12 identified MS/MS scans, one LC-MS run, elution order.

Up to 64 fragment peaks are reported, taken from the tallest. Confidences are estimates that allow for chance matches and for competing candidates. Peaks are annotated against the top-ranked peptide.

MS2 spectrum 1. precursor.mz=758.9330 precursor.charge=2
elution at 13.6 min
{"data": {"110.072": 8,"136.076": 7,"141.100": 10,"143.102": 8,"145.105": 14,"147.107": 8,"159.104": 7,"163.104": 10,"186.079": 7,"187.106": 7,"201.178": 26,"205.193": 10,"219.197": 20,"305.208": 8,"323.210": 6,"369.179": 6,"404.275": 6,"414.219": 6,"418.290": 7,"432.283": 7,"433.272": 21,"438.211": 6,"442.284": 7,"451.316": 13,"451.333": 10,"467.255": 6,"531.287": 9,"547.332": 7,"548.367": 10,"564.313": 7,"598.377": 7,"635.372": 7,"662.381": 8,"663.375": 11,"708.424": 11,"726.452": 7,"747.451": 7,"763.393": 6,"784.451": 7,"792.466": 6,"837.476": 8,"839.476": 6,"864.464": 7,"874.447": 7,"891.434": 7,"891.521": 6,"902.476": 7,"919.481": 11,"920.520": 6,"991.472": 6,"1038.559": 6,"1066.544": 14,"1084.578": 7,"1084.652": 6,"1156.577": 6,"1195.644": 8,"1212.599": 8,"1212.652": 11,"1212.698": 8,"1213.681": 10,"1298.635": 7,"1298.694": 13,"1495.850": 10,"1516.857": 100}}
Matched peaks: y1 451.316 | y2 598.377 | y3 726.452 | b1 433.272 | b2 564.313 | b3 663.375 | b5 919.481 | b6 1066.544 | y4-NH3 837.476 | b5-NH3 902.476 | a3 635.372 | a6 1038.559
Peptide candidates:
1) [iTRAQ8plex]-QMVQQFK[iTRAQ8plex] - fairly confident
Precursor mass error: -11.8 ppm; Matched intensity: 18%

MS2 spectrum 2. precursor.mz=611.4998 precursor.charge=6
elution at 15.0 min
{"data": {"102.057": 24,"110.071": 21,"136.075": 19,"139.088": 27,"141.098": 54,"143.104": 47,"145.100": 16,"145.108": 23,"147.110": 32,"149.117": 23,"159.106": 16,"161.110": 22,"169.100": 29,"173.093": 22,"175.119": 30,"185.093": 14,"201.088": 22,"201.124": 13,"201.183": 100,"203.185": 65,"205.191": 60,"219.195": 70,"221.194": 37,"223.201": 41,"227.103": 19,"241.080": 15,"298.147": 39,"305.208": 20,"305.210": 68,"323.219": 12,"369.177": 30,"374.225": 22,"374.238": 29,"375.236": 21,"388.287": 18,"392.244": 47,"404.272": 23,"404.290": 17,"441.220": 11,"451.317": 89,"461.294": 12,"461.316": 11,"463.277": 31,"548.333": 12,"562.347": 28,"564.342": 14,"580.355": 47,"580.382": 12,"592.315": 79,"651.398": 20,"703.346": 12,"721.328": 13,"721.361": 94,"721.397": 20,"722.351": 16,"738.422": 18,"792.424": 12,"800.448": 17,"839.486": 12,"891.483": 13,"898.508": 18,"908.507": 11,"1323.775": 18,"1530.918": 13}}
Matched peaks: y1 451.317 | y2 580.355 | y3 651.398 | y4 738.422 | y5 839.486 | b1 392.244 | b2 463.277 | b3 592.315 | b4 721.361 | b6 891.483 | b7 1323.775 | y2-H2O 562.347 | y4-NH3 721.397 | b4-H2O 703.346 | int. PAEA 369.177 | cleaved tag 305.210
Peptide candidates:
1) [iTRAQ8plex]-SAEEVAK[iTRAQ8plex]EEEK[iTRAQ8plex]PAEAAAATTSAEK[iTRAQ8plex] - fairly confident
Precursor mass error: -10.2 ppm; Matched intensity: 34%

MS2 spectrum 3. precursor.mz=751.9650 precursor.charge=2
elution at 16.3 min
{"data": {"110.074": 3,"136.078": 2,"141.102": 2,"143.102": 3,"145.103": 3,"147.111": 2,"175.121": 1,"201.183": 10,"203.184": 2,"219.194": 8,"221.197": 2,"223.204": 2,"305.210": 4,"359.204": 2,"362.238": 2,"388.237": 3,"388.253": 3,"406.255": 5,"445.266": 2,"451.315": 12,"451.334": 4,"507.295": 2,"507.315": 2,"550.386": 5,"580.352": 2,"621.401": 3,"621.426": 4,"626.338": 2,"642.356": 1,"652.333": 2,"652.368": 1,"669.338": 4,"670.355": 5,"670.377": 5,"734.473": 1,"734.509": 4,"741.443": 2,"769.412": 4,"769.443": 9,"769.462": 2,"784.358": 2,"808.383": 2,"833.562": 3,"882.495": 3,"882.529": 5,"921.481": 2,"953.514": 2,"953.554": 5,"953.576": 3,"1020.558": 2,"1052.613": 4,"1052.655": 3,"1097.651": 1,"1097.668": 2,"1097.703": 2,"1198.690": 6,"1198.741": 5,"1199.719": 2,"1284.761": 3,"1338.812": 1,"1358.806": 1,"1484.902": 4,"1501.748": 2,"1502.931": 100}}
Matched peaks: y1 451.315 | y2 550.386 | y3 621.426 | y4 734.509 | y5 833.562 | y7 1097.703 | b1 406.255 | b2 507.315 | b3 670.377 | b4 769.443 | b5 882.529 | b6 953.554 | b7 1052.613 | b3-H2O 652.368 | a4 741.443 | Imm-Y 136.078
Peptide candidates:
1) [iTRAQ8plex]-TTYVIAVK[iTRAQ8plex] - confident
Precursor mass error: -11.6 ppm; Matched intensity: 23%

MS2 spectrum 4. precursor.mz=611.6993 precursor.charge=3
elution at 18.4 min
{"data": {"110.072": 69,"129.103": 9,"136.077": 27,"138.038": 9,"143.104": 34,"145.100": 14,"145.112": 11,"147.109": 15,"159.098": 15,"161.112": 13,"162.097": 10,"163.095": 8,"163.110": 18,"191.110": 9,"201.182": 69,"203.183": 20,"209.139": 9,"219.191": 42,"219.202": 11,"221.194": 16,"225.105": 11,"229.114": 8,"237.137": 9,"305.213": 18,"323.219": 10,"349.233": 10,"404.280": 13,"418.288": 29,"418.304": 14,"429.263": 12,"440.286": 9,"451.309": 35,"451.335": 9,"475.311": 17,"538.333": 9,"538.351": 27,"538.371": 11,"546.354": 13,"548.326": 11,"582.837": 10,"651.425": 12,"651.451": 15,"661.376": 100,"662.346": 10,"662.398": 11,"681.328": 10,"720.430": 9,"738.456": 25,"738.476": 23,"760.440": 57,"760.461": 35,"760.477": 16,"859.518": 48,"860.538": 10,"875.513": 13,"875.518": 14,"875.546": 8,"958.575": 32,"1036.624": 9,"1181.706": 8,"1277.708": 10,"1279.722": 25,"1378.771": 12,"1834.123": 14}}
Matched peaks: y1 451.309 | y2 538.351 | y3 651.425 | y4 738.476 | y5 875.518 | b1 418.304 | b2 475.311 | b3 546.354 | b4 661.376 | b5 760.461 | b6 859.518 | b7 958.575 | b8++ 548.326 | y5-H2O++ 429.263 | b9-H2O++ 582.837 | Imm-H 110.072 | cleaved tag 305.213
Peptide candidates:
1) [iTRAQ8plex]-LGADVVVHSISK[iTRAQ8plex] - confident
Precursor mass error: -12.0 ppm; Matched intensity: 40%

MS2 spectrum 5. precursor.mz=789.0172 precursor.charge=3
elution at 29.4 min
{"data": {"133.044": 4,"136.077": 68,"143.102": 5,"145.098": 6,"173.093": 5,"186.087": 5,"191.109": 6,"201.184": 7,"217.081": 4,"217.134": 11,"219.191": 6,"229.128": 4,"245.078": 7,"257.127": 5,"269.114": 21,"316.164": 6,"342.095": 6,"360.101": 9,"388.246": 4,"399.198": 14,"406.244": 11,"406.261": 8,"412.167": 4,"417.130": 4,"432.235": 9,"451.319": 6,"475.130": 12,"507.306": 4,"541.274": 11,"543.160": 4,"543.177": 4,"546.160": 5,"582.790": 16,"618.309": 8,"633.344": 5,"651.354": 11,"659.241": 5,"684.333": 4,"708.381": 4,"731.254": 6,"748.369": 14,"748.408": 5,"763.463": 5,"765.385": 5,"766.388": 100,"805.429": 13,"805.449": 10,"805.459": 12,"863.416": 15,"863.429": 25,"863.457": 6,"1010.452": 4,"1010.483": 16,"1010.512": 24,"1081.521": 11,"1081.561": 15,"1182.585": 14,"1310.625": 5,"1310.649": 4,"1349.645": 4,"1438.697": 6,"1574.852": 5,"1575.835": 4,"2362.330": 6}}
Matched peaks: y2 269.114 | b1 406.261 | b2 507.306 | b4 651.354 | b5 766.388 | b6 863.429 | b7 1010.512 | b8 1081.561 | b9 1182.585 | b11 1310.649 | b13 1438.697 | b4-H2O 633.344 | b5-H2O 748.369 | b12-H2O 1349.645 | int. AT-CO 145.098 | int. AT 173.093 | int. AGG 186.087 | int. DE-CO 217.081 | int. DE 245.078 | int. PFA 316.164 | int. DED 360.101 | int. DEDD 475.130 | Imm-Y 136.077
Peptide candidates:
1) [iTRAQ8plex]-TTGSDPFATAGGAADEDDLYS - confident
Precursor mass error: -10.6 ppm; Matched intensity: 56%

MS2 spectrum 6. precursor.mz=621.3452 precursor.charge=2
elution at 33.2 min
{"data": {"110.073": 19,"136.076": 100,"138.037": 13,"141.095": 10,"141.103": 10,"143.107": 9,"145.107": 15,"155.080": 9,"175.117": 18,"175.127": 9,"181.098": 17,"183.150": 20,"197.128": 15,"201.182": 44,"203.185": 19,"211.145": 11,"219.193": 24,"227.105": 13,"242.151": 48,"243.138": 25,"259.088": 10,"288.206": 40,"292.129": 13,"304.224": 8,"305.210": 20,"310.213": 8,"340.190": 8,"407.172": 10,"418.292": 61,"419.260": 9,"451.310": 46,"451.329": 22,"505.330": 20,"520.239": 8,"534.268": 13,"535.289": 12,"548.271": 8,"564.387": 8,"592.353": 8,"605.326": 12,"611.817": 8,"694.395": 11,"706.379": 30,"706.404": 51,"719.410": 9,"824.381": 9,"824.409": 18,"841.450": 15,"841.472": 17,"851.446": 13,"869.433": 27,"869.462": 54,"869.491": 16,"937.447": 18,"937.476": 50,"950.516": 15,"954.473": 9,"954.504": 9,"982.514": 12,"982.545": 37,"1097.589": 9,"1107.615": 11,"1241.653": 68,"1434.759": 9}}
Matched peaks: y1 175.117 | y2 288.206 | y6 824.409 | b1 418.292 | b3 694.395 | b5 954.504
Peptide candidates:
1) [iTRAQ8plex]-LFEMELR - fairly confident
Precursor mass error: -2.7 ppm; Matched intensity: 12%

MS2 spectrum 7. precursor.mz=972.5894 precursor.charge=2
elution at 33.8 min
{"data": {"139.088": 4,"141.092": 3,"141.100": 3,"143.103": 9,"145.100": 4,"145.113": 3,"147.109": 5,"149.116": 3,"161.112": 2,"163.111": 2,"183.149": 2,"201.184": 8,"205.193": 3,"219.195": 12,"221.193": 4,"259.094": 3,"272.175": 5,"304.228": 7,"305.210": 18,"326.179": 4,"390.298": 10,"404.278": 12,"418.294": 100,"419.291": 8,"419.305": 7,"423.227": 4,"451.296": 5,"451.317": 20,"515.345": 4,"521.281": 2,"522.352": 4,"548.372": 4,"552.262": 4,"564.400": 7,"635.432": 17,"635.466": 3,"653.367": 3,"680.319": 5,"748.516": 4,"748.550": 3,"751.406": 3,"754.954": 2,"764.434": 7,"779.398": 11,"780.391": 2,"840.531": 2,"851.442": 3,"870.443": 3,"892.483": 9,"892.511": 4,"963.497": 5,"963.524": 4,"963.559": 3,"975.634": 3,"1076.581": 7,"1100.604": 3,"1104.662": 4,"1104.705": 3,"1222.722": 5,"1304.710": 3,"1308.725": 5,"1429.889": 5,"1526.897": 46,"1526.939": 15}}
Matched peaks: y1 451.317 | y2 564.400 | y3 635.432 | y4 748.516 | y6 975.634 | y7 1104.705 | y11 1526.897 | b1 418.294 | b2 515.345 | y11-H2O++ 754.954 | a1 390.298 | int. PPIDE 552.262 | int. PPIDEQ 680.319 | cleaved tag 305.210
Peptide candidates:
1) [iTRAQ8plex]-LPPIDEQVIALK[iTRAQ8plex] - confident
Precursor mass error: -14.1 ppm; Matched intensity: 50%

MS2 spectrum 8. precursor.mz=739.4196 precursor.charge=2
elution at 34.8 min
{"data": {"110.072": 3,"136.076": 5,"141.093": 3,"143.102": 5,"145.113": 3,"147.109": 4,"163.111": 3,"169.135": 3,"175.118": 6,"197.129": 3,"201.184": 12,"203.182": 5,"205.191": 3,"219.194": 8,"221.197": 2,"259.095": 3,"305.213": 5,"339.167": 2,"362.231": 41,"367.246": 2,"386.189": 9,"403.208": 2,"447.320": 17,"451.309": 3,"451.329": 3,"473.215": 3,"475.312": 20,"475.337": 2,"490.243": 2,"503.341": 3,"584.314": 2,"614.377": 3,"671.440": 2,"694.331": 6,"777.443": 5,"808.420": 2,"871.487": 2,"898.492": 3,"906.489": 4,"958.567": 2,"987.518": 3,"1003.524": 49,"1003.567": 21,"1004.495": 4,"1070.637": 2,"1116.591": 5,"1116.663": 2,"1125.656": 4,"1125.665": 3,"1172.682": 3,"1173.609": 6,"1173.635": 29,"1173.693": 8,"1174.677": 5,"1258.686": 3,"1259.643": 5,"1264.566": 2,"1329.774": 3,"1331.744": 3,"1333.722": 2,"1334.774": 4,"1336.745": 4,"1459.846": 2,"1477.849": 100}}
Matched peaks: y1 175.118 | y3 403.208 | y4 490.243 | y6 694.331 | y8 906.489 | y9 1003.524 | b1 362.231 | b2 475.312 | b4 671.440 | b9 1172.682 | y3-NH3 386.189 | y4-NH3 473.215 | a2 447.320 | p 1477.849 | cleaved tag 305.213
Peptide candidates:
1) [iTRAQ8plex]-GIPVLGFSPMR - confident
Precursor mass error: -12.4 ppm; Matched intensity: 55%

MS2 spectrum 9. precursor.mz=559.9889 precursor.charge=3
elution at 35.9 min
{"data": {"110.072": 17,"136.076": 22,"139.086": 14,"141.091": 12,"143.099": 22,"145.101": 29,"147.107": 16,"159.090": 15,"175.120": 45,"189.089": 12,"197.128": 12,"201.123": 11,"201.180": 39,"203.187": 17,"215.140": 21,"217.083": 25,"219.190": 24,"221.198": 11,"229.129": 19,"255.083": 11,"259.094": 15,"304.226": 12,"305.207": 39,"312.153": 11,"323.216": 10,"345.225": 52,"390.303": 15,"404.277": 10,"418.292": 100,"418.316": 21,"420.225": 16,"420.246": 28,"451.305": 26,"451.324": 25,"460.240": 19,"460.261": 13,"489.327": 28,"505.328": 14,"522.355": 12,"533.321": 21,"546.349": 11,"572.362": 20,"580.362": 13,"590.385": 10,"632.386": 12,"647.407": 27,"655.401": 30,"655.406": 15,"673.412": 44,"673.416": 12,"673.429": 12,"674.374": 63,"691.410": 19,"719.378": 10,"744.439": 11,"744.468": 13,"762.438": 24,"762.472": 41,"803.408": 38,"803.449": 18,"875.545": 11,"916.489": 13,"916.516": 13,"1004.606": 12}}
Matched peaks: y1 175.120 | y3 345.225 | y6 674.374 | y8 916.516 | b1 418.292 | b2 489.327 | b3 590.385 | b5 762.472 | b6 875.545 | b7 1004.606 | y2-NH3 229.129 | b3-H2O 572.362 | b4-H2O 673.416 | b5-H2O 744.468 | a1 390.303
Peptide candidates:
1) [iTRAQ8plex]-IATTALEITDVAR - confident
Precursor mass error: -9.9 ppm; Matched intensity: 33%

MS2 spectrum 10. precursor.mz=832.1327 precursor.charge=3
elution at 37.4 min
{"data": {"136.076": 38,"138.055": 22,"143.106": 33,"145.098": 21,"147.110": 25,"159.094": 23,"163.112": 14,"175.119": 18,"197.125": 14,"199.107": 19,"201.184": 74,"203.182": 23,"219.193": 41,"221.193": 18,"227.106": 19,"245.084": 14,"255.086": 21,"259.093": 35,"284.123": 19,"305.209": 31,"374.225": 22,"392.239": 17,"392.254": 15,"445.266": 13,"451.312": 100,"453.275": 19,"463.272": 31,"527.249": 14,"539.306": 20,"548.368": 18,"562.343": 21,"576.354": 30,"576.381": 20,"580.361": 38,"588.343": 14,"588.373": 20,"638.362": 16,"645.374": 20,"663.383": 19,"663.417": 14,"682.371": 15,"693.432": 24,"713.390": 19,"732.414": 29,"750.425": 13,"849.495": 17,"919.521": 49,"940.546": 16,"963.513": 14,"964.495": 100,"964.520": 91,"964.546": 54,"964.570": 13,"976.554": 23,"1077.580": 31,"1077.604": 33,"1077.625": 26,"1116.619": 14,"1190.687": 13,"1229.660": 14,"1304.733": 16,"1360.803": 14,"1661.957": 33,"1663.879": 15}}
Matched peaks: y1 451.312 | y2 580.361 | y3 693.432 | y6 976.554 | y7++ 539.306 | y10 1304.733 | b1 392.239 | b5 750.425 | b6 849.495 | b7 964.520 | b8 1077.604 | b9 1190.687 | b11 1360.803 | y2-H2O 562.343 | y8-H2O 1116.619 | b2-H2O 445.266 | b4-H2O 645.374 | b5-H2O 732.414 | a3 548.368 | int. GPE 284.123 | cleaved tag 305.209
Peptide candidates:
1) [iTRAQ8plex]-SALSSVDIIGLGTGPELEK[iTRAQ8plex] - confident
Precursor mass error: -15.6 ppm; Matched intensity: 35%

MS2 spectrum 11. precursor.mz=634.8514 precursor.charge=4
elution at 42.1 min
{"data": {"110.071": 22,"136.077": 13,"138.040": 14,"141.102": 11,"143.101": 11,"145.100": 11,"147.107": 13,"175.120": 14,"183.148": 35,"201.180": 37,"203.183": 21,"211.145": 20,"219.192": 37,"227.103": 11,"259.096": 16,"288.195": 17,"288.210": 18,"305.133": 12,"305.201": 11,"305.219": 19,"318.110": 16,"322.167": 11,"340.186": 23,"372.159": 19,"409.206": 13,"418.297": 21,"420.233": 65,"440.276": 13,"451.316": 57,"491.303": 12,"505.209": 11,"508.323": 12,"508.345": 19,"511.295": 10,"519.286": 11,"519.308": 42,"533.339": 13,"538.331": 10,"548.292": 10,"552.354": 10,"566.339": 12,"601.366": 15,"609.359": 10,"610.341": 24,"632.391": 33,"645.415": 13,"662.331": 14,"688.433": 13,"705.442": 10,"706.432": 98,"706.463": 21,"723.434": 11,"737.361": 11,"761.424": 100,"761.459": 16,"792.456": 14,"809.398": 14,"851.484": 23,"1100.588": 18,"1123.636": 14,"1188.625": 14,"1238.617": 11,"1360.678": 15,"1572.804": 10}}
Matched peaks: y1 451.316 | y2 508.345 | y3++ 305.201 | y4 706.432 | b1 420.233 | b2 519.308 | b3 632.391 | b4 761.424 | y4-H2O 688.433 | int. IEP 340.186
Peptide candidates:
1) [iTRAQ8plex]-DVIEPLESVSVNMIPTGK[iTRAQ8plex] - fairly confident
Precursor mass error: -12.4 ppm; Matched intensity: 36%

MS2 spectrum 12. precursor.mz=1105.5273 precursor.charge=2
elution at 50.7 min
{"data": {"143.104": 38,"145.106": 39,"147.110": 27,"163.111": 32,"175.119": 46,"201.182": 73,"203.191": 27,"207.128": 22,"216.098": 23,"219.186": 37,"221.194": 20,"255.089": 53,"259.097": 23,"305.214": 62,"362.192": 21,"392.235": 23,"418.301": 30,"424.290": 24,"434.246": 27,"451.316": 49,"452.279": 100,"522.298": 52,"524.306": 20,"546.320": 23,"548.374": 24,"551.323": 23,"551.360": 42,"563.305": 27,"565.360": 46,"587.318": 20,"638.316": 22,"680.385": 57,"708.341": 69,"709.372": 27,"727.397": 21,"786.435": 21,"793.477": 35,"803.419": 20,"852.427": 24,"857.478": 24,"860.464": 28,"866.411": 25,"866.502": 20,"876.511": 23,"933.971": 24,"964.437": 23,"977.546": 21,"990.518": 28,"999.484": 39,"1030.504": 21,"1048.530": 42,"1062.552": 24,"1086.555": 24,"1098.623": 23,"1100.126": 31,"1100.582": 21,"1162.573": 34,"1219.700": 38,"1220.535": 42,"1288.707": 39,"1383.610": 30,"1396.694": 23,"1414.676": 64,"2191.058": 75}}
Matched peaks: y1 175.119 | y7 803.419 | y12 1220.535 | y13 1383.610 | b1 452.279 | b2 551.360 | b3 680.385 | b5 990.518 | b7 1162.573 | y10-H2O 1030.504 | a1 424.290 | cleaved tag 305.214
Peptide candidates:
1) [iTRAQ8plex]-FVEFYGDGMGELSLADR - confident
Precursor mass error: -12.1 ppm; Matched intensity: 24%

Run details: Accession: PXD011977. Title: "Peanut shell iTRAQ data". The sample is from Arachis hypogaea. Recorded for this sample: run type: fraction series; material: shell; extract: high-pH reversed-phase peptide fraction; itraq channels: mixed treatment conditions. Digestion protease: trypsin. For these measurements the instrument was TripleTOF 5600.